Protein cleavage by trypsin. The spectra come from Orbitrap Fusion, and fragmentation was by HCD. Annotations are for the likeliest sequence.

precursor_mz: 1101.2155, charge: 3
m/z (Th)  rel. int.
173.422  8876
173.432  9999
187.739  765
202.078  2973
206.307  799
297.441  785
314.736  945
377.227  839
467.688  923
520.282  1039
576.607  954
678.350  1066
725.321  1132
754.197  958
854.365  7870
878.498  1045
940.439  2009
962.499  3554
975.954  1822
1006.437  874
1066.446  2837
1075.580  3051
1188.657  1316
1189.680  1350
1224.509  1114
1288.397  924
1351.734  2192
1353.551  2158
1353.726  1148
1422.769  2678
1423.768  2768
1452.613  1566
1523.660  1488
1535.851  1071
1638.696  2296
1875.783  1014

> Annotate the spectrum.
y4+ = 520.28, y6+ = 678.35, b6+ = 725.32, b7+ = 854.37, b17++ = 940.44, y9+ = 962.50, b18++ = 975.95, b9+ = 1066.45, y10+ = 1075.58, y11+ = 1188.66, b11+ = 1224.51, y12+ = 1351.73, b12+ = 1353.55, y13+ = 1422.77, y13+ M+1 = 1423.77, b13+ = 1452.61, b14+ = 1523.66, y14+ = 1535.85, b15+ = 1638.70

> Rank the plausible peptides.
1. [Gln->pyro-Glu]-QREEQAEPDGTEVADKIAYLLGLNSAEMLK: 99%

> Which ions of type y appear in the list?
y4, y6, y9, y10, y11, y12, y13 and y14.

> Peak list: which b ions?
b6, b7, b9, b11, b12, b13, b14, b15, b17 and b18.